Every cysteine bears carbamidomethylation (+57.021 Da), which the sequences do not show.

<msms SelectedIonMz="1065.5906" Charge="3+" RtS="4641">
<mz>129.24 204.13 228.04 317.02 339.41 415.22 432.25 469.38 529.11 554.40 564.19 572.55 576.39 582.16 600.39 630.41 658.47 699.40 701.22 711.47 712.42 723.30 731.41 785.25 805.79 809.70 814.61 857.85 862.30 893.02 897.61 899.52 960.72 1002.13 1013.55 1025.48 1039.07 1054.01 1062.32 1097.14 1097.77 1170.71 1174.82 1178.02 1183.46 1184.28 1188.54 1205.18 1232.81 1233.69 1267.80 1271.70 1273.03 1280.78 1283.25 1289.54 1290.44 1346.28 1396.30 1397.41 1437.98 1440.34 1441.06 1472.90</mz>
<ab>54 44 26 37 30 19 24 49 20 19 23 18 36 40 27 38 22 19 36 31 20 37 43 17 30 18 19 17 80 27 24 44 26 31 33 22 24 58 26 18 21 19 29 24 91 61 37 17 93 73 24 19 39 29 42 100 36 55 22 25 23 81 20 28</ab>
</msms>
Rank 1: SASASTIIVGDKNVELPIKTGTIGPDVVDIGK
How sure: 90%
Mods: none | Calculated monoisotopic mass: 3193.7446 Da | Explained intensity: 41% | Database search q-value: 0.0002 | Species: Methylorubrum extorquens | Order not shown by the fragments: S1-A4, G10-D11, K12-E15, P17-K19, G21-I23, G24-D26, D29-I30, G31-K32
Peak annotations: 204.13 y(2), 228.04 b(3)-H2O, 317.02 b(4), 415.22 y(4)-NH3, 432.25 y(4), 600.39 b(7)-H2O, 630.41 y(6), 731.41 b(8), 785.25 b(24)^3 or b(16)-NH3^2, 805.79 y(16)^2, 862.30 y(17)^2, 897.61 y(26)^3, 899.52 y(9), 1013.55 b(20)^2, 1097.14 y(21)^2, 1170.71 y(12), 1183.46 y(23)^2, 1232.81 y(24)^2, 1271.70 y(13), 1283.25 b(26)^2, 1289.54 y(25)^2, 1396.30 y(27)^2, 1472.90 b(15)

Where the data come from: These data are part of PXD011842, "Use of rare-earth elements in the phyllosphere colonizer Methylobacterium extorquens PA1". Biological source: Methylorubrum extorquens PA1. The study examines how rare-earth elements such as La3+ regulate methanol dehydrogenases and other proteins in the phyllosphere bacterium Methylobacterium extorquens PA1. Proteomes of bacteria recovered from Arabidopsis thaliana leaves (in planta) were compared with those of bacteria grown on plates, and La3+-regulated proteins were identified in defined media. The digestion used trypsin. The mass spectrometer used was Orbitrap Fusion, with HCD as the fragmentation method. Fragments were measured at unit resolution, so match them within 0.5 m/z.